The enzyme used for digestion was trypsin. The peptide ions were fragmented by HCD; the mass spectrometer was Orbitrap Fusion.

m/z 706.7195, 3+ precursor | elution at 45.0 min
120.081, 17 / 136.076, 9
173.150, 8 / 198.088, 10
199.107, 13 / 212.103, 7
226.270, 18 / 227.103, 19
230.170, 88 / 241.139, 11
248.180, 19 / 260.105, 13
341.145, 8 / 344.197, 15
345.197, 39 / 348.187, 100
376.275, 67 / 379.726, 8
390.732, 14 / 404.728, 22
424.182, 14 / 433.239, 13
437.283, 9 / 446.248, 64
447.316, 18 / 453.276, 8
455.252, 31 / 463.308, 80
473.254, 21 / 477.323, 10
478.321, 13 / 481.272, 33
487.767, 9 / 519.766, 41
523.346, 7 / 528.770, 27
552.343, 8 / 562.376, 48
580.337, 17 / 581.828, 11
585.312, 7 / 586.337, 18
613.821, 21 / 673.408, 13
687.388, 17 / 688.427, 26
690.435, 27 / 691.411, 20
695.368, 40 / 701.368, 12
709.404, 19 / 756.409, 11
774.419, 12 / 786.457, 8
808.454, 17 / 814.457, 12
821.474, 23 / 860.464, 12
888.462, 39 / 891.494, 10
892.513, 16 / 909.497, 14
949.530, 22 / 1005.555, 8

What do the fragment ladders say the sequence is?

The precursor at m/z 706.7195 with charge 3+ has a neutral mass of 2117.137 Da.

y series, C-terminal end first, starting from the mass of water plus a proton (19.018):
y1 376.275: +357.257 = K(+229.16)
y2 463.308: +87.033 = S
y3 562.376: +99.068 = V
y4 690.435: +128.059 = Q
y5 821.474: +131.039 = M
y6 892.513: +71.039 = A
y7 949.530: +57.017 = G
Between the last y ion and the whole peptide (MH+): 1168.61 = a gap, not read here

The b series goes from the N-terminus, and its starting value is a proton (1.007):
b 481.272: +480.265 = perhaps H + N, after taking off the terminal +229.16 (order unknown)
b 580.337: +99.065 = V
b 695.368: +115.031 = D
b 808.454: +113.086 = L/I
b 909.497: +101.043 = T

Across the two ladders, b 909.497 to the complement of y 949.530: 260.12 = perhaps L/I + M(+15.99), or P + Y (order unknown)

Combined: [480.265 Da]VDLT[260.12 Da]GAMQVSK(tmt). These steps give only the mass of each gap. Any L could be I.

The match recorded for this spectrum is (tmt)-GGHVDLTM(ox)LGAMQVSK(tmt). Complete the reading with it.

480.265 Da is (tmt)-GGH, whose residues add up to 480.265.
260.12 Da is M(ox)L, whose residues add up to 260.119.
Calculated mass 2117.138 Da; observed 2117.137 Da.

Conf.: 0.99
Annotation: 348.187 is b5(2+), 230.170 is intact tag, 463.308 is y2, 376.275 is y1, 446.248 is b7-H2O(2+), 562.376 is y3, 519.766 is b8-H2O(2+), 695.368 is b5, 481.272 is b3, 455.252 is b7(2+), 528.770 is b8(2+), 690.435 is y4, 821.474 is y5, 404.728 is b6(2+), 949.530 is y7, 613.821 is b10(2+), 808.454 is b6, 580.337 is b4, 892.513 is y6, 909.497 is b7, 673.408 is y4-NH3, 260.105 is int. MQ, 241.139 is b3(2+), 891.494 is b7-H2O, 453.276 is a3, 552.343 is a4, 585.312 is b9(2+)